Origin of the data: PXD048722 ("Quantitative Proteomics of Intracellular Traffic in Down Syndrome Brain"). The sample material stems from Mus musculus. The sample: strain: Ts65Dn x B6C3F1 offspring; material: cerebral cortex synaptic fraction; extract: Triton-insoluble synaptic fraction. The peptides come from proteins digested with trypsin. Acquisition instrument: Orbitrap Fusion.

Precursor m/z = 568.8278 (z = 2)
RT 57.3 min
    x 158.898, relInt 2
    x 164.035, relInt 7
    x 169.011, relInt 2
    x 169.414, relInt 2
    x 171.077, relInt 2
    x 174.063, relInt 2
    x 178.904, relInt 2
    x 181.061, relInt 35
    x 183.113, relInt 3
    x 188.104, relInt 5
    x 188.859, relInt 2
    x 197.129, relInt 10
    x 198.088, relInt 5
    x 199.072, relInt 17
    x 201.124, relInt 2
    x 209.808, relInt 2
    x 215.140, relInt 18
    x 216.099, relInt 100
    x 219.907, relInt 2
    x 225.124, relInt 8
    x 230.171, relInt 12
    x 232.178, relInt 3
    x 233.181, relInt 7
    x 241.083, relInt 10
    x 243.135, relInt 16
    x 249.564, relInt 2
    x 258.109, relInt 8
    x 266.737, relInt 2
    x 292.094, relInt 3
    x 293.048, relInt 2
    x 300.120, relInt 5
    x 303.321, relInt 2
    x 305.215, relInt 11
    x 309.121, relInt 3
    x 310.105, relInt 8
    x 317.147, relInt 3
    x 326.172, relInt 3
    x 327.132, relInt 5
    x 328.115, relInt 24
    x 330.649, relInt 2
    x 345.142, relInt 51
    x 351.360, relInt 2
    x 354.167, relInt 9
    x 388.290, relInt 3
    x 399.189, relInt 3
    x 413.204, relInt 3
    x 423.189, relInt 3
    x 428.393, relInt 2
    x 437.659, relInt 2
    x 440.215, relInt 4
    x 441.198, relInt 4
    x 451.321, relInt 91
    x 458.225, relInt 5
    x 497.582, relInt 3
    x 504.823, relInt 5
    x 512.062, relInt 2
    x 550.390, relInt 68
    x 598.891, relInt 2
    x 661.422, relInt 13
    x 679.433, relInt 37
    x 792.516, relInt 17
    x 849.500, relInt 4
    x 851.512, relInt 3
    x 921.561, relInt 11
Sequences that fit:
1. SQELEVK(+304.21)	secure
Elemental formula: C43[13C]7H86N10[15N]2O17
Share of listed intensity explained: 74%
Cleavages seen: 5 of 6
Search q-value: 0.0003
Protein match: Cytoplasmic dynein 1 heavy chain 1 (Dync1h1, Q9JHU4)
Location: 3224-3230
Taxon: Mus musculus
Stretches of unproven order: S1-Q2
Explained peaks: y1+ +K(+304.21) 451.321, y2+ +V 550.390, y3+ +E 679.433, y4+ +L 792.516, y5+ +E 921.561, b2+ +SQ 216.099, b3+ +E 345.142, b4+ +L 458.225, y3-H2O+ 661.422, b2-H2O+ 198.088, b2-NH3+ 199.072, b3-H2O+ 327.132, b3-NH3+ 328.115, b4-H2O+ 440.215, b4-NH3+ 441.198, a2+ 188.104, a3+ 317.147, int EL-CO 215.140, int EL-H2O 225.124, int EL 243.135, int QE 258.109, intact tag 305.215